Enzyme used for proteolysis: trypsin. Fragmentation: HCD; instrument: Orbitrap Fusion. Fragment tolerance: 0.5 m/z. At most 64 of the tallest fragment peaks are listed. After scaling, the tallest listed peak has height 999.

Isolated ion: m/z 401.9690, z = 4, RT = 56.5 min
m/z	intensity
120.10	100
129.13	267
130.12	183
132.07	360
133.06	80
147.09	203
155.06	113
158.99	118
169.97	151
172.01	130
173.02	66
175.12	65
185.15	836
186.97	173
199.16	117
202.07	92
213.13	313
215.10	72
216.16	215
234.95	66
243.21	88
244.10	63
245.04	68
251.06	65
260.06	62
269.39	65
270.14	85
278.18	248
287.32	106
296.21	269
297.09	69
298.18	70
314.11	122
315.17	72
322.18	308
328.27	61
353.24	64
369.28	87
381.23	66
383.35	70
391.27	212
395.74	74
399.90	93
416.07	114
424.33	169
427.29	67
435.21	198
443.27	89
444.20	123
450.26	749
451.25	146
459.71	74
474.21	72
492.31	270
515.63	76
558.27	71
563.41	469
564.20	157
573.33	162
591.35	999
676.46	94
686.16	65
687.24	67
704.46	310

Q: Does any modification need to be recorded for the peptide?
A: No, none.

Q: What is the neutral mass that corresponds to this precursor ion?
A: The calculation (m/z − 1.00728) × 4 returns 1603.847 Da.

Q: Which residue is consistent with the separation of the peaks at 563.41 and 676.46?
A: Here the gap is 113.05, a match for leucine or isoleucine (L/I) with its residue mass of 113.08.

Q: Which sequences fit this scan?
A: {"GWKADEAGNLIFRK": 0.99}

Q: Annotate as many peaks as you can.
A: 120.10 imm. F | 129.13 y1-H2O | 147.09 y1 | 158.99 imm. W | 216.16 a2 | 395.74 y6 2+ | 424.33 y7 2+ | 443.27 b4 | 450.26 y3 | 451.25 y3 M+1 | 459.71 y8 2+ | 558.27 b5 | 563.41 y4 | 676.46 y5 | 687.24 b6

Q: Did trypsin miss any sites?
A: Total missed: 2 (after K3 and R13).

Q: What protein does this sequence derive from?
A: CoA transferase subunit A (HKX05_18710, A0A7Y7UQX7, Sphingomonas sanguinis), residues 157 to 170; it is shared, with other genes numbering 3.

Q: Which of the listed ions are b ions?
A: b4, b5 and b6.